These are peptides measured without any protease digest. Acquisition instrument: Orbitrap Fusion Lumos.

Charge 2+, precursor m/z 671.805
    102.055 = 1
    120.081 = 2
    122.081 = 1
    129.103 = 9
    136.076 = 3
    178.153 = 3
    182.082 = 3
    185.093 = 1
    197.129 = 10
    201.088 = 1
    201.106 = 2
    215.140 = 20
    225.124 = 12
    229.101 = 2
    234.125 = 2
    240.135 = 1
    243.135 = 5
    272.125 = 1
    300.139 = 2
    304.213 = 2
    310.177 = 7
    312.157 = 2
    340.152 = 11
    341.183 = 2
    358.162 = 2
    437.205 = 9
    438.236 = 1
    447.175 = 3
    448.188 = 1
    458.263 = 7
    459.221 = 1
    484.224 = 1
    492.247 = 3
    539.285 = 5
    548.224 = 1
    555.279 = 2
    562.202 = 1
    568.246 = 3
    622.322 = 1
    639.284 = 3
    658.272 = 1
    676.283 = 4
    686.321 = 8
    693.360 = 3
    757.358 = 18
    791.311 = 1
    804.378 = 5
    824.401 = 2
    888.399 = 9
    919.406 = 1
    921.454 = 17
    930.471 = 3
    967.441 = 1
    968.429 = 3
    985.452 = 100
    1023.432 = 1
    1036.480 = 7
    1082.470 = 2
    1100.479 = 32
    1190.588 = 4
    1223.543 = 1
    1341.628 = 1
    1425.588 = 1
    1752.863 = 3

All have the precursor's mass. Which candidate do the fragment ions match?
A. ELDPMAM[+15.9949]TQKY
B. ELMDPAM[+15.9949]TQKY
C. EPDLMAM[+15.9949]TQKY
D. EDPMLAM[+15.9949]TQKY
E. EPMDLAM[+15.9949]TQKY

Option A, ELDPMAM[+15.9949]TQKY. b and y ions matched: 11 for A, 8 for B, 7 for C, 6 for D and 7 for E.

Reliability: 99%
Marked peaks:
mz,ion
985.452,y8
1100.479,y9
215.140,a2
757.358,y6
921.454,y8-CH4SO
225.124,b2-H2O
340.152,b3-H2O
437.205,b4-H2O
888.399,y7
686.321,y5
310.177,y2
1036.480,y9-CH4SO
539.285,y4
243.135,b2
676.283,internal PMAM[+15.9949]TQ
136.076,Y immonium
639.284,b6-H2O
968.429,y8-NH3
568.246,b5-H2O
693.360,y6-CH4SO
182.082,y1
447.175,internal PMAM[+15.9949]
358.162,b3
824.401,y7-CH4SO
201.106,internal PM-CO
1082.470,y9-H2O
229.101,internal PM
300.139,internal PMA
622.322,y5-CH4SO
484.224,y8-H2O 2+
967.441,y8-H2O
548.224,internal PMAM[+15.9949]T
438.236,y3
102.055,a1
448.188,internal AM[+15.9949]TQ